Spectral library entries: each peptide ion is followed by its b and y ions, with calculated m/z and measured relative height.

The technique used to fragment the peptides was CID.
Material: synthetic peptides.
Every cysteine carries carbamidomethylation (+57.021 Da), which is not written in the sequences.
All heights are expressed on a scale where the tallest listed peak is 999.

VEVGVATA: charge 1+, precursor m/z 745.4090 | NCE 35
[229.118,30] = b(2)
[262.140,10] = y(3)
[328.187,60] = b(3)
[361.208,10] = y(4)
[385.208,210] = b(4)
[418.230,110] = y(5)
[484.277,589] = b(5)
[517.298,589] = y(6)
[555.314,999] = b(6)
[656.361,799] = b(7)

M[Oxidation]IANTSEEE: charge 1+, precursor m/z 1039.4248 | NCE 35
[332.164,62] = b(3)
[406.146,62] = y(3)
[446.207,172] = b(4)
[547.254,437] = b(5)
[594.225,140] = y(5)
[634.286,140] = b(6)
[708.268,328] = y(6)
[763.329,375] = b(7)
[779.305,609] = y(7)
[892.372,999] = b(8)

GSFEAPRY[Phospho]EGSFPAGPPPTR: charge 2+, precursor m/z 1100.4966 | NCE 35
[470.272,70] = y(4)
[542.283,30] = y(11)(2+)
[567.325,300] = y(5)
[606.804,10] = y(12)(2+)
[624.346,290] = y(6)
[695.383,10] = y(7)
[704.782,20] = b(12)(2+)
[728.319,30] = y(13)(2+)
[745.363,80] = b(7)
[753.308,30] = b(13)(2+)
[788.827,20] = b(14)(2+)
[792.436,929] = y(8)
[806.369,80] = y(14)(2+)
[854.896,450] = y(15)(2+)
[865.864,50] = b(16)(2+)
[890.414,999] = y(16)(2+)
[939.505,230] = y(9)
[954.936,50] = y(17)(2+)
[962.917,20] = b(18)(2+)
[988.392,120] = b(8)
[1013.441,20] = b(19)(2+)
[1026.537,120] = y(10)
[1028.470,260] = y(18)(2+)
[1071.986,20] = y(19)(2+)
[1083.558,509] = y(11)
[1117.435,170] = b(9)
[1174.456,70] = b(10)
[1212.601,70] = y(12)
[1261.489,50] = b(11)
[1408.557,260] = b(12)
[1455.630,80] = y(13)
[1505.610,20] = b(13)
[1576.647,170] = b(14)
[1611.732,10] = y(14)
[1633.668,260] = b(15)
[1708.784,20] = y(15)
[1730.721,60] = b(16)
[1779.821,10] = y(16)

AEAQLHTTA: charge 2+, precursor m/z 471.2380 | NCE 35
[191.103,31] = y(2)
[201.087,418] = b(2)
[272.124,71] = b(3)
[292.150,31] = y(3)
[325.666,10] = b(6)(2+)
[335.680,20] = y(6)(2+)
[371.198,184] = y(7)(2+)
[376.190,41] = b(7)(2+)
[400.183,112] = b(4)
[426.714,999] = b(8)(2+)
[429.209,153] = y(4)
[435.719,979] = y(8)(2+)
[513.267,92] = b(5)
[542.293,153] = y(5)
[650.326,61] = b(6)
[670.352,112] = y(6)
[741.389,479] = y(7)
[751.373,92] = b(7)
[852.421,102] = b(8)
[870.432,20] = y(8)

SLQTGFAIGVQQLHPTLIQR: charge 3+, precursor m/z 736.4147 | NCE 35
[329.182,30] = b(3)
[430.230,50] = b(4)
[432.756,40] = y(7)(2+)
[487.251,30] = b(5)
[489.298,20] = y(8)(2+)
[553.327,60] = y(9)(2+)
[617.357,80] = y(10)(2+)
[630.393,20] = y(5)
[634.320,60] = b(6)
[666.891,100] = y(11)(2+)
[695.402,999] = y(12)(2+)
[705.357,90] = b(7)
[727.446,130] = y(6)
[751.944,380] = y(13)(2+)
[787.462,549] = y(14)(2+)
[789.425,10] = b(15)(2+)
[818.441,150] = b(8)
[860.996,370] = y(15)(2+)
[864.505,20] = y(7)
[875.462,30] = b(9)
[889.507,509] = y(16)(2+)
[940.031,649] = y(17)(2+)
[974.531,40] = b(10)
[1004.060,300] = y(18)(2+)
[1102.589,20] = b(11)
[1230.648,10] = b(12)

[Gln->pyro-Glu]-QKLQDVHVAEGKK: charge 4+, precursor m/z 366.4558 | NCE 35
[120.571,20] = b(2)(2+)
[147.113,40] = y(1)
[166.618,300] = y(3)(2+)
[231.140,10] = y(4)(2+)
[240.134,50] = b(2)
[241.142,20] = b(4)(2+)
[256.817,110] = y(7)(3+)
[266.658,10] = y(5)(2+)
[289.840,999] = y(8)(3+)
[316.192,90] = y(6)(2+)
[328.182,40] = y(9)(3+)
[332.229,50] = y(3)
[334.850,30] = b(9)(3+)
[348.190,40] = b(6)(2+)
[353.218,60] = b(3)
[384.722,230] = y(7)(2+)
[396.872,30] = b(11)(3+)
[408.563,130] = y(11)(3+)
[416.719,50] = b(7)(2+)
[434.256,100] = y(8)(2+)
[439.570,10] = b(12)(3+)
[451.261,20] = y(12)(3+)
[461.272,40] = y(4)
[466.253,40] = b(8)(2+)
[481.277,10] = b(4)
[491.769,180] = y(9)(2+)
[501.772,40] = b(9)(2+)
[532.309,50] = y(5)
[555.799,10] = y(10)(2+)
[566.293,160] = b(10)(2+)
[596.304,200] = b(5)
[631.377,20] = y(6)

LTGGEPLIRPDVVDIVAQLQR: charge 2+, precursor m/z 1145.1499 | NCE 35
[544.320,10] = y(4)
[615.357,40] = y(5)
[668.361,20] = b(7)
[676.880,10] = y(12)(2+)
[714.426,40] = y(6)
[731.899,20] = b(14)(2+)
[754.931,10] = y(13)(2+)
[781.445,20] = b(8)
[811.473,40] = y(14)(2+)
[827.510,999] = y(7)
[837.975,10] = b(16)(2+)
[873.493,10] = b(17)(2+)
[916.541,809] = y(16)(2+)
[937.547,110] = b(9)
[942.537,70] = y(8)
[981.063,10] = y(17)(2+)
[1009.573,40] = y(18)(2+)
[1034.599,10] = b(10)
[1038.084,90] = y(19)(2+)
[1041.605,60] = y(9)
[1088.608,20] = y(20)(2+)
[1140.674,20] = y(10)
[1149.626,80] = b(11)
[1248.695,40] = b(12)
[1255.700,20] = y(11)
[1347.763,30] = b(13)
[1352.753,250] = y(12)
[1462.790,609] = b(14)
[1575.874,30] = b(15)
[1674.943,50] = b(16)
[1745.980,30] = b(17)
[1874.038,20] = b(18)
[1987.122,10] = b(19)

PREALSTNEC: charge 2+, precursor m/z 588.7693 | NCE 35
[179.048,57] = y(1)
[254.161,86] = b(2)
[308.091,143] = y(2)
[383.204,57] = b(3)
[422.134,86] = y(3)
[435.227,57] = b(8)(2+)
[454.241,114] = b(4)
[499.749,314] = b(9)(2+)
[523.182,228] = y(4)
[540.243,57] = y(9)(2+)
[567.325,999] = b(5)
[610.214,257] = y(5)
[654.357,200] = b(6)
[723.298,86] = y(6)
[755.405,257] = b(7)
[869.448,314] = b(8)
[998.490,400] = b(9)

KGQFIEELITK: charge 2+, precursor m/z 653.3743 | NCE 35
[248.160,90] = y(2)
[314.182,20] = b(3)
[361.245,30] = y(3)
[416.714,10] = b(7)(2+)
[423.253,20] = y(7)(2+)
[461.251,20] = b(4)
[473.256,20] = b(8)(2+)
[474.329,80] = y(4)
[529.798,20] = b(9)(2+)
[560.816,999] = y(9)(2+)
[574.335,70] = b(5)
[580.322,60] = b(10)(2+)
[589.327,50] = y(10)(2+)
[603.371,80] = y(5)
[703.377,30] = b(6)
[732.414,60] = y(6)
[832.420,90] = b(7)
[845.498,90] = y(7)
[945.504,150] = b(8)
[992.566,70] = y(8)
[1058.588,310] = b(9)
[1120.625,200] = y(9)
[1159.636,130] = b(10)
[1177.646,230] = y(10)

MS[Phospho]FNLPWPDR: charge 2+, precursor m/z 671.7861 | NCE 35
[290.146,30] = y(2)
[299.046,40] = b(2)
[387.199,999] = y(3)
[392.211,10] = y(6)(2+)
[446.115,40] = b(3)
[449.233,20] = y(7)(2+)
[522.767,70] = y(8)(2+)
[560.157,160] = b(4)
[573.278,240] = y(4)
[606.266,50] = y(9)(2+)
[770.294,30] = b(6)
[783.415,220] = y(6)
[897.458,90] = y(7)
[956.374,230] = b(7)
[1044.526,60] = y(8)
[1168.453,60] = b(9)
[1211.525,10] = y(9)